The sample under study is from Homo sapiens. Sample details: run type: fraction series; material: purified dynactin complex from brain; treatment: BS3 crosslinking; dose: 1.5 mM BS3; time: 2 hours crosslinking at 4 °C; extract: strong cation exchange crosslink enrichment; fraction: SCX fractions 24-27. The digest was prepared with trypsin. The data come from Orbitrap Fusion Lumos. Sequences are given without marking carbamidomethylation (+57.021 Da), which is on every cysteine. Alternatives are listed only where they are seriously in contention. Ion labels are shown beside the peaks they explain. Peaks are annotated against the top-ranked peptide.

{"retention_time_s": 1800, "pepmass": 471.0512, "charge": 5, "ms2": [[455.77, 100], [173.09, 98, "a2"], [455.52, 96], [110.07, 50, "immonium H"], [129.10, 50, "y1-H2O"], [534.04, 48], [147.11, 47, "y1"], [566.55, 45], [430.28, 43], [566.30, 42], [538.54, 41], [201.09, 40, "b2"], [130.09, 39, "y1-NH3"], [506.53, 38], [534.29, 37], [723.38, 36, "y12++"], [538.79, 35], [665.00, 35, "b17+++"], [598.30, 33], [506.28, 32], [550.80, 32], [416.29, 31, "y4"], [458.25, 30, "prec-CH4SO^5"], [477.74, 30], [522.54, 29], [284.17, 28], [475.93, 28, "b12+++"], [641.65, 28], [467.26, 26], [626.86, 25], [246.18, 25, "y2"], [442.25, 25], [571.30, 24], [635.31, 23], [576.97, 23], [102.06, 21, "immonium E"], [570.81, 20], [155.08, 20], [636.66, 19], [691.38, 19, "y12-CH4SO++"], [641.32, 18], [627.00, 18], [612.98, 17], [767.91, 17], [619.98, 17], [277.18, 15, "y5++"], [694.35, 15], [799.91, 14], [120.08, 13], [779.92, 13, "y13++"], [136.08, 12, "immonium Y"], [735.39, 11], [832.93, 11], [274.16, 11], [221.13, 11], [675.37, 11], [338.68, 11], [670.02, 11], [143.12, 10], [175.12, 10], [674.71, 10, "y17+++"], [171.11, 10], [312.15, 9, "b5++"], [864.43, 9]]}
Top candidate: AEEHRGLLSIRYPM(+15.99)EHGIVK
How sure: secure, 99%
Modifications: oxidation on M14; Explained intensity: 34%; Bonds covered: 11 of 19; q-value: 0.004; Protein: Alpha-centractin (ACTR1A, P61163); Residues: 62-81; Protein's organism: Homo sapiens; Measured neutral mass: 2350.220 Da; Residues whose order the peaks leave open: A1-E2, H4-R5, G6-L7, S9-Y12, P13-E15